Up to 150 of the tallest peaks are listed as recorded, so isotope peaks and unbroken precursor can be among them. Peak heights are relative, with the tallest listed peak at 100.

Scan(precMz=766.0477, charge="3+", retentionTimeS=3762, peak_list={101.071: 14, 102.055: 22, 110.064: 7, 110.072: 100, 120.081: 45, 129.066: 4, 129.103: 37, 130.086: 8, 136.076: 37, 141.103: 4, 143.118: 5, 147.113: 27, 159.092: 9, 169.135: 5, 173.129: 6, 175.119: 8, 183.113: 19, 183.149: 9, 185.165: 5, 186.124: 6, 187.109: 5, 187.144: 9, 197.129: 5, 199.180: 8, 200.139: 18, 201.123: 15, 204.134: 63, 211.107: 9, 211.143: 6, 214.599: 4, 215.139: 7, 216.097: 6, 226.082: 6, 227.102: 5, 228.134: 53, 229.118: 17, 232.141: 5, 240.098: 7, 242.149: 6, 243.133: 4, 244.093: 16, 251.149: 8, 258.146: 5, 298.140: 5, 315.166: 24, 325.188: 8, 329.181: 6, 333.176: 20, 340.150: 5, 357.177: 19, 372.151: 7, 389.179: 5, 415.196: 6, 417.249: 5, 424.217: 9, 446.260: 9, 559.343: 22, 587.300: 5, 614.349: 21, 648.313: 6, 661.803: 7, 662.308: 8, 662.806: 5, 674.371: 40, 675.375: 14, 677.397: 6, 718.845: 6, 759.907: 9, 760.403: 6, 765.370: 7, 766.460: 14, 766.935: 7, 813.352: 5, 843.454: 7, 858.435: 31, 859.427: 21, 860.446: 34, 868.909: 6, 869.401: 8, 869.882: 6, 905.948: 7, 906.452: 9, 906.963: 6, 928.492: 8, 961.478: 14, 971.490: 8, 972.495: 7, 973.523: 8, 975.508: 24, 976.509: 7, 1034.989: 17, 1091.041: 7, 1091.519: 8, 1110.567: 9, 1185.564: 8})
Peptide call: LNEQ[+0.9840]YEHASIHLWDLLEGK - uncertain, 60% / LNEQYEHASIHLWDLLEGK isolated at M+1 - outside chance, 20%
The 1 Da shift has two readings: isotope or deamidation.
Source protein: Caprin-1 (Caprin1, Q60865); Location: 201-219; Organism: Mus musculus
Identified fragments (top candidate): 147.113: y1 +K | 204.134: y2 +G | 333.176: y3 +E | 446.260: y4 +L | 559.343: y5 +L | 674.371: y6 +D | 860.446: y7 +W | 973.523: y8 +L | 759.907: y13(2+) | 905.948: y15(2+) +YE | 1034.989: y17(2+) +EQ[+0.9840] | 228.134: b2 +LN | 357.177: b3 +E | 662.308: b11(2+) | 718.845: b12(2+) +L | 869.401: b14(2+) +WD | 129.103: y1-H2O | 130.086: y1-NH3 | 186.124: y2-H2O | 187.109: y2-NH3 | 315.166: y3-H2O | 961.478: y16-H2O(2+) | 211.107: b2-NH3 | 340.150: b3-NH3 | 200.139: a2 | 329.181: a3 | 173.129: internal SI-CO | 183.113: internal SI-H2O | 201.123: internal SI | 215.139: internal LE-CO | 216.097: internal NE-CO | 226.082: internal NE-H2O | 229.118: internal DL | 243.133: internal LE | 244.093: internal NE | 251.149: internal IH | 415.196: internal LWD | 102.055: imm E | 110.072: imm H | 136.076: imm Y | 159.092: imm W | 662.806: b11(2+)+i | 675.375: y6+i | 760.403: y13(2+)+i | 906.452: y15(2+)+i

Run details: Sample from Mus musculus. The sample: material: brain lysate; extract: RNA pulldown eluate (biotin elution). Cleavage enzyme: trypsin. Spectra were acquired on Q Exactive HF.